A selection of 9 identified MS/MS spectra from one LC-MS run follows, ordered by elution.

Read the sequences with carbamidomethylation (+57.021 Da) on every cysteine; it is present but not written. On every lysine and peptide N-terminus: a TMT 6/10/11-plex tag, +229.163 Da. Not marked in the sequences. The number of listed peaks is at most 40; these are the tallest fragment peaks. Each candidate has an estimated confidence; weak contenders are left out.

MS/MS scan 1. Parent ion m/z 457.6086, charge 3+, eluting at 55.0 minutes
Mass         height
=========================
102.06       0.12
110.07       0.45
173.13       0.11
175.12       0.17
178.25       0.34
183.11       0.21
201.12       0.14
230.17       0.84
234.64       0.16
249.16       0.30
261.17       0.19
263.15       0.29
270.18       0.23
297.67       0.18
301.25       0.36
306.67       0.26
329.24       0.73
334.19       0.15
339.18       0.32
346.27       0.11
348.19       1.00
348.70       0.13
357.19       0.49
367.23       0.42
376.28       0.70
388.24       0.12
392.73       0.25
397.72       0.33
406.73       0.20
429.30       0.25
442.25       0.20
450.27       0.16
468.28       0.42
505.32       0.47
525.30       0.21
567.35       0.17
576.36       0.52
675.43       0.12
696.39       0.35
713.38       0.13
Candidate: HTVEVAEK - 0.99
Cleavages seen: 7 of 7
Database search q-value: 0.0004
Protein: Hydrolase, TatD family (Dhaf_0068, B8FY32)
Precursor neutral mass: 1369.804 Da
Stretches of unproven order: none
Matched peaks: {"immonium E": 102.06, "immonium H": 110.07, "tag ion": 230.17, "b2(2+)": 234.64, "b4(2+)": 348.70, "b1": 367.23, "y1": 376.28, "b2-H2O": 450.27, "b2": 468.28, "y2": 505.32, "b3": 567.35, "y3": 576.36, "y4": 675.43, "b4": 696.39}

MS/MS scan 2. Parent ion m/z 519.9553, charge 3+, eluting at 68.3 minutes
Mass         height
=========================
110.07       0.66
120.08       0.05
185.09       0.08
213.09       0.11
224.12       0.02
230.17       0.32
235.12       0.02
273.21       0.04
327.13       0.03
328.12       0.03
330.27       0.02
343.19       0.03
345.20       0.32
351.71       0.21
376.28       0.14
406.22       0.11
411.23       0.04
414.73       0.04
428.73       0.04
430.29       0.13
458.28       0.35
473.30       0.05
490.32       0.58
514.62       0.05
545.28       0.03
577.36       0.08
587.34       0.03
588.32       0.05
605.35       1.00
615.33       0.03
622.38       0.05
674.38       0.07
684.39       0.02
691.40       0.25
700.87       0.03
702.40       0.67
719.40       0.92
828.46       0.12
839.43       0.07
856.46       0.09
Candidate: DIFNHPDNK - 0.99
Cleavages seen: 7 of 8
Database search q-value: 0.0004
Protein: Uncharacterized protein (Dhaf_4181, B8FTU7)
Precursor neutral mass: 1556.844 Da
Stretches of unproven order: P6-D7
Matched peaks: {"immonium H": 110.07, "immonium F": 120.08, "int(PD-CO)": 185.09, "int(PD)": 213.09, "tag ion": 230.17, "int(HP)": 235.12, "int(PDN)": 327.13, "y4-NH3(2+)": 343.19, "b1": 345.20, "y4(2+)": 351.71, "y1": 376.28, "y5-H2O(2+)": 411.23, "b5(2+)": 428.73, "a2": 430.29, "b2": 458.28, "y2-NH3": 473.30, "y2": 490.32, "a3": 577.36, "b3-H2O": 587.34, "y3-NH3": 588.32, "b3": 605.35, "y4-H2O": 684.39, "a4": 691.40, "y4": 702.40, "b4": 719.40, "a5": 828.46, "b5-NH3": 839.43, "b5": 856.46}

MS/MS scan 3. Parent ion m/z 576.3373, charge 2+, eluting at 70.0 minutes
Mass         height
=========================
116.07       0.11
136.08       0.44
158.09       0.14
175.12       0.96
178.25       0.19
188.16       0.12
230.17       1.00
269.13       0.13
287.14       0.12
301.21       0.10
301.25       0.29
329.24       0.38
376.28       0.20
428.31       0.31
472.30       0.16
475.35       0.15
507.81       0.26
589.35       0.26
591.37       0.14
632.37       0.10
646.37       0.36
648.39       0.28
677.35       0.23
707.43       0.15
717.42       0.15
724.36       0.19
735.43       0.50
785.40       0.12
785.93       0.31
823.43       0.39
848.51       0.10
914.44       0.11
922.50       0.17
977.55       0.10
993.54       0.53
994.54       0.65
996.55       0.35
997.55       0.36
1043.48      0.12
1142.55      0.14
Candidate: VVYGSIER - 0.99
Cleavages seen: 7 of 7
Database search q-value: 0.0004
Protein: Threonine--tRNA ligase (thrS, B8FZH0)
Precursor neutral mass: 1150.660 Da
Stretches of unproven order: none
Matched peaks: {"immonium Y": 136.08, "y1-NH3": 158.09, "y1": 175.12, "tag ion": 230.17, "y2-NH3": 287.14, "a1": 301.25, "b1": 329.24, "b2": 428.31, "b3": 591.37, "b4": 648.39, "a5": 707.43, "b5-H2O": 717.42, "y6": 724.36, "b5": 735.43, "y7": 823.43, "b6": 848.51, "b7": 977.55}
Probably co-isolated: KVEEAYNYVR (3+, m/z 577.00): y6 785.40, y7 914.44, y8 1043.48, y9 1142.55

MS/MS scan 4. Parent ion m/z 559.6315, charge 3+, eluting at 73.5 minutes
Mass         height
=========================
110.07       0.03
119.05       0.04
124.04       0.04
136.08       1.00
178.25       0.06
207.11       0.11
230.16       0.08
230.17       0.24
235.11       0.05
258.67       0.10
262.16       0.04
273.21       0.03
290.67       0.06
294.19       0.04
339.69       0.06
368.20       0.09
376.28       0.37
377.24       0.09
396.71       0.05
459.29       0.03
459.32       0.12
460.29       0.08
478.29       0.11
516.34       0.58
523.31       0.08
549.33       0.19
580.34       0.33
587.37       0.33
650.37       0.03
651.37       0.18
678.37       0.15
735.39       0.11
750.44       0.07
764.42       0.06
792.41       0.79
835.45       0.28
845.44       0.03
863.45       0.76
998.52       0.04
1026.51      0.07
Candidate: FTAEGGAYAGM(+15.99)K - 0.99
Cleavages seen: 11 of 11
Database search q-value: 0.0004
Protein: Isoleucine--tRNA ligase (ileS, B8FT35)
Precursor neutral mass: 1675.873 Da
Stretches of unproven order: none
Matched peaks: {"immonium Y": 136.08, "int(AY-CO)": 207.11, "y2-CH4SO(2+)": 230.16, "tag ion": 230.17, "int(AY)": 235.11, "y3-CH4SO(2+)": 258.67, "y2(2+)": 262.16, "y3(2+)": 290.67, "y1": 376.28, "b1": 377.24, "y2-CH4SO": 459.32, "b2": 478.29, "y3-CH4SO": 516.34, "y2": 523.31, "b3": 549.33, "y3": 580.34, "y4-CH4SO": 587.37, "a4": 650.37, "y4": 651.37, "b4": 678.37, "b5": 735.39, "y5-CH4SO": 750.44, "a6": 764.42, "b6": 792.41, "a7": 835.45, "b7-H2O": 845.44, "b7": 863.45, "a8": 998.52, "b8": 1026.51}

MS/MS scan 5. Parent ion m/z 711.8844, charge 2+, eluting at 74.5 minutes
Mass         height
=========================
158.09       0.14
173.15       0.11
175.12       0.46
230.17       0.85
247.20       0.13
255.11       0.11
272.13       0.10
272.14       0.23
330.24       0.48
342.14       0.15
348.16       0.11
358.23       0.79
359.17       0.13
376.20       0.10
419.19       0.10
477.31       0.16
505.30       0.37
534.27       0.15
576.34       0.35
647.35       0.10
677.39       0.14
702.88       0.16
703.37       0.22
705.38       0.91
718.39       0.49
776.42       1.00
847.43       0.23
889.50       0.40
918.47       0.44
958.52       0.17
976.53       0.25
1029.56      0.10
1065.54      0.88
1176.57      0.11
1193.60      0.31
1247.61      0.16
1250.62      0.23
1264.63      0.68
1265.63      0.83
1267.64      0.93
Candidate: QFAEALSASNR - 0.99
Cleavages seen: 9 of 10
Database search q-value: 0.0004
Protein: Rubrerythrin (Dhaf_2235, B8FSQ7)
Precursor neutral mass: 1421.754 Da
Stretches of unproven order: S9-N10
Matched peaks: {"y1-NH3": 158.09, "y1": 175.12, "tag ion": 230.17, "int(AEA)": 272.13, "y2-NH3": 272.14, "a1": 330.24, "int(FAE)": 348.16, "b1": 358.23, "y3-NH3": 359.17, "y3": 376.20, "int(FAEA)": 419.19, "a2": 477.31, "b2": 505.30, "y5": 534.27, "b3": 576.34, "y6": 647.35, "a4": 677.39, "parent-H2O(2+)": 702.88, "parent-NH3(2+)": 703.37, "b4": 705.38, "y7": 718.39, "b5": 776.42, "y8": 847.43, "b6": 889.50, "y9": 918.47, "b7-H2O": 958.52, "b7": 976.53, "b8-H2O": 1029.56, "y10": 1065.54}

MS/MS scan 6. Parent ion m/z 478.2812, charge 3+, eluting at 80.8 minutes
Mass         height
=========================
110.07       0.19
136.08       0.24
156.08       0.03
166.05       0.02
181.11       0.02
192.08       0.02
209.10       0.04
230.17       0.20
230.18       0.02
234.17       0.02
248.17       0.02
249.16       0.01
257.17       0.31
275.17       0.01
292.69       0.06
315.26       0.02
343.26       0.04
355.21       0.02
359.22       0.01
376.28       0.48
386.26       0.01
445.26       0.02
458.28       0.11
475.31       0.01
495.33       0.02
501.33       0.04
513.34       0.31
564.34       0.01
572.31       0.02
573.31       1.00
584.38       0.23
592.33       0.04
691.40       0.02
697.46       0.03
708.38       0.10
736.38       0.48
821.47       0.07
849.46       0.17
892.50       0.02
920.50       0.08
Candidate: LDDYLAHK - 0.99
Cleavages seen: 7 of 7
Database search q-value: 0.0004
Protein: NADH dehydrogenase (Quinone) (Dhaf_1397, B8FNS8)
Precursor neutral mass: 1431.822 Da
Stretches of unproven order: none
Matched peaks: {"immonium H": 110.07, "immonium Y": 136.08, "int(AH-CO)": 181.11, "int(AH)": 209.10, "tag ion": 230.17, "y2(2+)": 257.17, "y3(2+)": 292.69, "a1": 315.26, "b1": 343.26, "y1": 376.28, "b2": 458.28, "y2-H2O": 495.33, "y2": 513.34, "b3": 573.31, "y3": 584.38, "y4": 697.46, "a4": 708.38, "b4": 736.38, "a5": 821.47, "b5": 849.46, "a6": 892.50, "b6": 920.50}

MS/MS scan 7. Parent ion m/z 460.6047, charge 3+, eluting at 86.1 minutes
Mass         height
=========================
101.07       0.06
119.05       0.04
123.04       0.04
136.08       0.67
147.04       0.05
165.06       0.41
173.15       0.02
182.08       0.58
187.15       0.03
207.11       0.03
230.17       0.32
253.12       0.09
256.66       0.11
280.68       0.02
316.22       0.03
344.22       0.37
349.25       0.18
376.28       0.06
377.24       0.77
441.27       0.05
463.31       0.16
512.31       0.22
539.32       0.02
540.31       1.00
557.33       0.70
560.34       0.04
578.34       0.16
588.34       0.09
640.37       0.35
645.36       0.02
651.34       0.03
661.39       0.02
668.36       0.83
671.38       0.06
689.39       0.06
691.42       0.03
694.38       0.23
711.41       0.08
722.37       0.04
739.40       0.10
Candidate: NPFTLDSK - 0.90
Cleavages seen: 7 of 7
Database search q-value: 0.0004
Protein: Pyruvate:ferredoxin oxidoreductase (Dhaf_0054, B8FY18)
Precursor neutral mass: 1378.792 Da
Stretches of unproven order: none
Matched peaks: {"tag ion": 230.17, "a1": 316.22, "b1": 344.22, "y1": 376.28, "b2": 441.27, "y2": 463.31, "a3": 560.34, "y3": 578.34, "b3": 588.34, "a4": 661.39, "b4-H2O": 671.38, "b4": 689.39, "y4": 691.42}

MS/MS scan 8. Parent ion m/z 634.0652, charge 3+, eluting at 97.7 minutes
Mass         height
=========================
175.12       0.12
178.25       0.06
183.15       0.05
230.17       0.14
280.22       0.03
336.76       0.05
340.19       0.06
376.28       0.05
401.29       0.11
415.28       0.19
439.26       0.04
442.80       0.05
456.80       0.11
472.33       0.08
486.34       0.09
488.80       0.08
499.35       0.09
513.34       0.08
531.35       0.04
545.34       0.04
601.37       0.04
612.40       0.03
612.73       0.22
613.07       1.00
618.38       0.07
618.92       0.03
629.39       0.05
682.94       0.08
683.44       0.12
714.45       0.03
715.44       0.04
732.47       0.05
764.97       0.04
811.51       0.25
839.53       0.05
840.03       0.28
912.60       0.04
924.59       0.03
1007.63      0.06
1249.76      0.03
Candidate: KLEM(+15.99)IPLEVVVR - 0.99
Cleavages seen: 7 of 11
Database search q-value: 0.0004
Protein: Phosphoribosylaminoimidazole-succinocarboxamide synthase (purC, B8FP01)
Precursor neutral mass: 1899.174 Da
Stretches of unproven order: K1-E3
Matched peaks: {"y1": 175.12, "tag ion": 230.17, "int(PLE)": 340.19, "b3(2+)": 415.28, "int(PLEV)": 439.26, "y4": 472.33, "b4(2+)": 488.80, "b5(2+)": 545.34, "y5": 601.37, "parent-CH4SO(3+)": 612.73, "y6": 714.45, "y7": 811.51, "b4-CH4SO": 912.60, "y8": 924.59, "y9-CH4SO": 1007.63, "y11-CH4SO": 1249.76}

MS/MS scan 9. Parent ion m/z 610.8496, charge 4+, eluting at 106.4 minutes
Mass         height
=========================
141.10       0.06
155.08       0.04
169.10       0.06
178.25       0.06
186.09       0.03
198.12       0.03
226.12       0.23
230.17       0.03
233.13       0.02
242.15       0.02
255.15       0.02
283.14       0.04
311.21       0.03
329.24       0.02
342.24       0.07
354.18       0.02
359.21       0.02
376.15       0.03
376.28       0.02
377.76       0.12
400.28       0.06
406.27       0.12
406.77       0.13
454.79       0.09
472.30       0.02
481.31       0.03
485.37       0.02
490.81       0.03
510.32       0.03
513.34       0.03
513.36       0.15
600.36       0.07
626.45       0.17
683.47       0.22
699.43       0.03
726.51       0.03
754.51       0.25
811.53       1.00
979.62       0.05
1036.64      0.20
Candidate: ELQVPYDLVLYVHEHK - 0.90
Cleavages seen: 6 of 15
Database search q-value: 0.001
Protein: Pyridoxal 5'-phosphate synthase subunit PdxS (pdxS, B8FZR3)
Precursor neutral mass: 2439.369 Da
Stretches of unproven order: P5-E14
Matched peaks: {"tag ion": 230.17, "b1": 359.21, "y1": 376.28, "b2": 472.30, "y2": 513.34, "b3": 600.36, "b4": 699.43}

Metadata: Material from Desulfitobacterium hafniense DCB-2 was analysed. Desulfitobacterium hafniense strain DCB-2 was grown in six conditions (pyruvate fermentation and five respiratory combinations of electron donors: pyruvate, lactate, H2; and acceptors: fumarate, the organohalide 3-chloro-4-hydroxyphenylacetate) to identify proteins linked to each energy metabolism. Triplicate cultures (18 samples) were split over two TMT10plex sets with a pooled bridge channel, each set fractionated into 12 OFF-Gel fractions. Sample details: strain: DCB-2; material: cells; extract: OFF-Gel peptide fraction; fraction: 04. Proteins were subjected to digestion with trypsin. Run on Orbitrap Fusion Lumos, fragmented with HCD.